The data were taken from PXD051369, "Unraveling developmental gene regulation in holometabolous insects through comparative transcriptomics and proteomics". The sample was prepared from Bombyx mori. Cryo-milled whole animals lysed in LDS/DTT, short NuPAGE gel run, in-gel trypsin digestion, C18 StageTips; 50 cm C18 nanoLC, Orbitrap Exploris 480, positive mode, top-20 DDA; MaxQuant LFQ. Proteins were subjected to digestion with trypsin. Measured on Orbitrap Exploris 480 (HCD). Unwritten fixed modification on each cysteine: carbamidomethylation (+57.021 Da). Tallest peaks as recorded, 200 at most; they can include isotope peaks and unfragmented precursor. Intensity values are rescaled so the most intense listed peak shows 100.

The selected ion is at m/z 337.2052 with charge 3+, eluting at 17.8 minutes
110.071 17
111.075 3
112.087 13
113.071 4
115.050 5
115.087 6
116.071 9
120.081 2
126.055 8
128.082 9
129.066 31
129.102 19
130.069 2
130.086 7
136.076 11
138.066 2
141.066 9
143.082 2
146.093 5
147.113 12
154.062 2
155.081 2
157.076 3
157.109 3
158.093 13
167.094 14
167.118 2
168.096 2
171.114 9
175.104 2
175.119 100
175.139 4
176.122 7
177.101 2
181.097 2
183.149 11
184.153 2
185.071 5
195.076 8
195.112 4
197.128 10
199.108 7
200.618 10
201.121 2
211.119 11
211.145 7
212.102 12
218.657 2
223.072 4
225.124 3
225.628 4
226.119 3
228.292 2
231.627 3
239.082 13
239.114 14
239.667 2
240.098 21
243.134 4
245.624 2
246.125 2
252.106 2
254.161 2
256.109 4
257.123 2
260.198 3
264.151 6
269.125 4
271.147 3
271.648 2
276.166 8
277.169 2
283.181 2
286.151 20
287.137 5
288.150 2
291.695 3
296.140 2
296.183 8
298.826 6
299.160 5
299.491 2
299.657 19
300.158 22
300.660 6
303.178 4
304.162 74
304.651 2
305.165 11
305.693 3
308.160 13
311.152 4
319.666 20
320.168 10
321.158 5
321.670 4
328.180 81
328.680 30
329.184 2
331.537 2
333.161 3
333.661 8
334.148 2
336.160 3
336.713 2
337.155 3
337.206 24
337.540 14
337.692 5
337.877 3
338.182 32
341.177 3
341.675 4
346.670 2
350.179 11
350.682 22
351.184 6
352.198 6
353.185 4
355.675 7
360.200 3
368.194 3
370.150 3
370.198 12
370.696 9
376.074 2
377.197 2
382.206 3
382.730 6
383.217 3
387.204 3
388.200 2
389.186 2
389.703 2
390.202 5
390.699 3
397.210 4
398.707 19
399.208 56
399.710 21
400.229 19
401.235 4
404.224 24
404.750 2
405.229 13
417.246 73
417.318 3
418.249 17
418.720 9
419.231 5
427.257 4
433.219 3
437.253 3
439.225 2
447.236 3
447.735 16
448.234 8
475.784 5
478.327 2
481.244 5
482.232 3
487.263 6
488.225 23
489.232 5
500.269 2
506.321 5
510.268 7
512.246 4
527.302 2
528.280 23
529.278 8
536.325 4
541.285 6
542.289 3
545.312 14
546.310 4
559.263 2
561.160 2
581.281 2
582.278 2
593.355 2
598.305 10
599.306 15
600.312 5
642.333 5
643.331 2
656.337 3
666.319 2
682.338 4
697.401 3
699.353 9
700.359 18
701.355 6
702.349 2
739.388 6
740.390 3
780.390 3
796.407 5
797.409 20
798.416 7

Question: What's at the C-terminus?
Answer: Arginine [R].

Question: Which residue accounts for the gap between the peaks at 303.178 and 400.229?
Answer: The peaks are 97.051 apart, matching proline (P) with residue mass 97.053.

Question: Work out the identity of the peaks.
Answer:
y1 +R	175.12
y3 +GA	303.18
y4 +P	400.23
y4^2	200.62
y5 +S	487.26
y7 +PL	697.40
y8^2 +R	427.26
b2^2 +RR	157.11
b5^2 +PLS	305.69
b7^2 +PG	382.73
y1-17	158.09
y3-17	286.15
b2-17	296.18
b4-17	506.32
b5-17	593.36
precursor^3	337.21
imm. R-17	112.09
y1 isotope	176.12
y4^2 isotope	201.12
precursor^3 isotope	337.54
precursor^3 2nd isotope	337.88
y4 isotope	401.24

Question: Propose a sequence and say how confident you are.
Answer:
* RRPLSPGAR | 0.99

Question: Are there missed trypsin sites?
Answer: 1 (after R1).

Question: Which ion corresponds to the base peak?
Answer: m/z: 175.119 | Ion: y1 | Description: the last residue (R), charge 1+